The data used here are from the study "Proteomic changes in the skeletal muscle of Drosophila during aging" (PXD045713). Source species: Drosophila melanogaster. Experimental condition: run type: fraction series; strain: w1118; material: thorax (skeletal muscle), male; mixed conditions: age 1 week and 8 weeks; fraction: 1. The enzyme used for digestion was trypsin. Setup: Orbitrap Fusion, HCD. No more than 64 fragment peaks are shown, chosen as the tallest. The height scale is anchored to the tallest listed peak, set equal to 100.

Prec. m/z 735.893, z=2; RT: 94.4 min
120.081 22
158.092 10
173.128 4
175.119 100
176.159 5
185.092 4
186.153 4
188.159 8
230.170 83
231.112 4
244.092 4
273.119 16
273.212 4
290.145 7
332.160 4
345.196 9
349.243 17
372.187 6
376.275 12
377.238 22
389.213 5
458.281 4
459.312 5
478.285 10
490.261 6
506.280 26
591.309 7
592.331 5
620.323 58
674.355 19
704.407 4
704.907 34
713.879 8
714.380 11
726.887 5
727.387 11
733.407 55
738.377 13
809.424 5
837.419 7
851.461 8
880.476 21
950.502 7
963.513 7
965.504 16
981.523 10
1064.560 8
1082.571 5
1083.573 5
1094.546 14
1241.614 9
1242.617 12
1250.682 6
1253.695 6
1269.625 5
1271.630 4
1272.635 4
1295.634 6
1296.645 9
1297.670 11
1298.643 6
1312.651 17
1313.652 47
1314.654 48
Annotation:
175.119,y1 +R
290.145,y2 +D
389.213,y3 +V
490.261,y4 +T
591.309,y5 +T
738.377,y6 +F
851.461,y7 +I
965.504,y8 +N
1094.546,y9 +E
377.238,b1 +(+229.16)-F
506.280,b2 +E
620.323,b3 +N
733.407,b4 +I
880.476,b5 +F
981.523,b6 +T
1082.571,b7 +T
158.092,y1-NH3
273.119,y2-NH3
372.187,y3-NH3
963.513,b6-H2O
1064.560,b7-H2O
349.243,a1
478.285,a2
592.331,a3
726.887,parent-H2O^2
244.092,EN internal
120.081,immonium F
230.170,tag ion
1083.573,b7 isotope
First choice: (+229.16)-FENIFTTVDR (99%)
Modified residues: a TMT 6/10/11-plex tag on the N-terminus
Calculated monoisotopic mass: 1469.7717 Da
Cleavages seen: 9 of 9
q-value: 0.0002
Protein match: Adenosine deaminase (Adgf-D, Q9VFS1)
Location: 200-209
Organism: Drosophila melanogaster